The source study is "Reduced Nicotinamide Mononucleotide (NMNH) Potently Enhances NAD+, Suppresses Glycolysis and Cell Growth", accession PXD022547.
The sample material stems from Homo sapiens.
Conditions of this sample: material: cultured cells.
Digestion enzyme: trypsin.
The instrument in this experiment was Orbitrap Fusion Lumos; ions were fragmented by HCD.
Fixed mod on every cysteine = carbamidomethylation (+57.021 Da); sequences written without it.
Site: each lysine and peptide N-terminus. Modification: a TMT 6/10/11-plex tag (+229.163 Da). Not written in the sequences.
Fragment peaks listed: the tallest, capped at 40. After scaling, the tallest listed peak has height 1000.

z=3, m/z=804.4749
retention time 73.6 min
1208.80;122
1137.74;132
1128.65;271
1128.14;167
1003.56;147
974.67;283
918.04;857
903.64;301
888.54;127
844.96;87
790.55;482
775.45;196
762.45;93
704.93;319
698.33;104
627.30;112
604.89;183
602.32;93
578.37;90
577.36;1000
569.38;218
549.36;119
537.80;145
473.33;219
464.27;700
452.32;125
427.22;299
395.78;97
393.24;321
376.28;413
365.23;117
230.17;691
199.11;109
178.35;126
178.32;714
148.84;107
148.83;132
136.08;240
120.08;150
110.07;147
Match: YAIPTIDAEAYAIGKK
Chance of being right: 0.99
PTMs: only the fixed ones
Molecular formula: C104[13C]12H186N21[15N]3O30
Monoisotopic mass: 2410.4080 Da
Share of listed intensity explained: 74%
Bonds covered: 12 of 15
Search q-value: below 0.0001
From protein: E3 ubiquitin-protein ligase RBBP6 (RBBP6, Q7Z6E9)
Protein positions: 218-233
Protein's organism: Homo sapiens
Residues the ladder does not order: P4-T5, A8-E9, G14-K15
Fragment assignments: b3 at 577.36 | y13++ at 918.04 | b2 at 464.27 | intact tag at 230.17 | y3 at 790.55 | y1 at 376.28 | b1 at 393.24 | y9++ at 704.93 | y4 at 903.64 | int. PTID at 427.22 | y5 at 974.67 | imm Y at 136.08 | y6++ at 569.38 | b5 at 775.45 | y7++ at 604.89 | b7 at 1003.56 | y6 at 1137.74 | b6 at 888.54 | y4++ at 452.32 | a3 at 549.36 | a1 at 365.23 | int. PTIDAE at 627.30 | int. PT at 199.11 | y3++ at 395.78 | y10++ at 762.45